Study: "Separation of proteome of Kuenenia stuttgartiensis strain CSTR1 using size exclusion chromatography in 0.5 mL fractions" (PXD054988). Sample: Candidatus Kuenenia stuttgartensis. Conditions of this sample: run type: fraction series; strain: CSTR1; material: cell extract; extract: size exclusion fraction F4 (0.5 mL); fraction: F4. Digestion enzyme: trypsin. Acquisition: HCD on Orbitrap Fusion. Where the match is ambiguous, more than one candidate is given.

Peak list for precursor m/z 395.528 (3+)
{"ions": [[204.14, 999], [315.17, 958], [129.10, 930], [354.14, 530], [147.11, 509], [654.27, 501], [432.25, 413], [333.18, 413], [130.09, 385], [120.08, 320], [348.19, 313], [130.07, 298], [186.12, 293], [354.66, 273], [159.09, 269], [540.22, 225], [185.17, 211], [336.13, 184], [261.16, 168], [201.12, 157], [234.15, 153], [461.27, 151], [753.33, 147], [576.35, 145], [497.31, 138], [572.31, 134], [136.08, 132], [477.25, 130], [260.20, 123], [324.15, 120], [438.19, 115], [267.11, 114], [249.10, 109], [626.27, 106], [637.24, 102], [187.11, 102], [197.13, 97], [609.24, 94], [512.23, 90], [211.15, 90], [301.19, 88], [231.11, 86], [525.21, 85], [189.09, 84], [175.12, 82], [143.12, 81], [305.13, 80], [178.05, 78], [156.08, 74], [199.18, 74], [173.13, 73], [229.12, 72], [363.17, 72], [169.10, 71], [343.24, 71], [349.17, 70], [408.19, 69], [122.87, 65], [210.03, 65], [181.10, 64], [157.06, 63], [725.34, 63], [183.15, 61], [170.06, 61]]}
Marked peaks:
- 204.14: y2
- 315.17: y3-H2O
- 129.10: y1-H2O
- 354.14: b3
- 147.11: y1
- 654.27: b5
- 432.25: y4
- 333.18: y3
- 130.09: y1-NH3
- 186.12: y2-H2O
- 159.09: W immonium
- 540.22: b4
- 336.13: b3-H2O
- 201.12: int VE-CO
- 753.33: b6
- 324.15: int HW
- 438.19: int HWN
- 267.11: int EH
- 249.10: int EH-H2O
- 626.27: a5
- 637.24: b5-NH3
- 187.11: y2-NH3
- 512.23: a4
- 189.09: a2
- 229.12: int VE
- 725.34: a6
First choice: SEHWNVVEGK, probability 99%
Modified residues: none
Elemental formula: C52H77N15O17
Theoretical neutral mass: 1183.5622 Da
Bonds covered: 7 of 9
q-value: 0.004
Taxon: Kuenenia stuttgartiensis
Precursor neutral mass: 1183.562 Da
Stretches of unproven order: S1-H3